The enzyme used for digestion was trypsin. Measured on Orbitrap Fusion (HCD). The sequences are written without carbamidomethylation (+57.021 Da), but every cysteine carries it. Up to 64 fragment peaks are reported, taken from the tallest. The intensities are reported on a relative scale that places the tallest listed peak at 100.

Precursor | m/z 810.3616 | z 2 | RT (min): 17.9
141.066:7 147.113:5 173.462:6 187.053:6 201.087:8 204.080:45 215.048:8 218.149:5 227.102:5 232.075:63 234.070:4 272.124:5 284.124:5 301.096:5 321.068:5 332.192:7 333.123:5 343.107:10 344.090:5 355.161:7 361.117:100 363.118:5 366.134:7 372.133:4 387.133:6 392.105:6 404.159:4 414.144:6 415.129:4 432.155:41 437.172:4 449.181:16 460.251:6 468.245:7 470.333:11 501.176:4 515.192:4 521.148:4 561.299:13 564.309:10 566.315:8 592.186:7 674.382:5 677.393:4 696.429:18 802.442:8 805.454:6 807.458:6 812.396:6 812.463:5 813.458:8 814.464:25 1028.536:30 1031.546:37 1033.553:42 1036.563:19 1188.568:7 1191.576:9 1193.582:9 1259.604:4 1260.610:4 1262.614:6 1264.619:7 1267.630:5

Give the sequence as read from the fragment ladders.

Neutral precursor mass: 1618.709 Da, from m/z 810.3616 at charge 2+.

y series, read from the C-terminus, beginning at water plus a proton (19.018):
y1 147.113: +128.095 = K
y2 218.149: +71.036 = A
y3 332.192: +114.043 = N
y4 460.251: +128.059 = Q
y5 561.299: +101.048 = T
y6 674.382: +113.083 = L/I
y(n) 802.442: +128.060 = a gap that may be Q, or A + G (this step gives no order)
y(n) 1028.536: +226.094 = a gap that may be E + P (this step gives no order)
y(n) 1188.568: +160.032 = C(+57.02)
y(n) 1259.604: +71.036 = A
Mass difference, last y ion to MH+: 360.11 = a gap, left open

b series, read from the N-terminus, beginning at a proton (1.007):
b2 232.075: +231.068 = a gap that may be A + C(+57.02) (this step gives no order)
b3 361.117: +129.042 = E
b4 432.155: +71.038 = A
b5 592.186: +160.031 = C(+57.02)

Result: <gap 231.068>EAC<gap 226.094><gap 128.060>LTQNAK, incomplete where a mass is shown. I and L are not distinguished.

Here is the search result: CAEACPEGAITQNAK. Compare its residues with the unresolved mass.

231.068 Da is C(cam)A, whose residues add up to 231.068.
226.094 Da is PE, whose residues add up to 226.095.
128.060 Da is GA, whose residues add up to 128.059.
The peptide's calculated mass is 1618.708 Da.

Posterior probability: 0.99
What each peak is: 147.113 [y1], 201.087 [int AE], 204.080 [a2], 218.149 [y2], 227.102 [int PE], 232.075 [b2], 272.124 [int AEA], 284.124 [int PEG], 332.192 [y3], 333.123 [a3], 343.107 [b3-H2O], 355.161 [int PEGA], 361.117 [b3], 387.133 [int CPE], 404.159 [a4], 414.144 [b4-H2O], 432.155 [b4], 460.251 [y4], 468.245 [int PEGAI], 561.299 [y5], 592.186 [b5], 674.382 [y6], 802.442 [y8], 1028.536 [y10], 1188.568 [y11], 1259.604 [y12], 1260.610 [y12 iso1]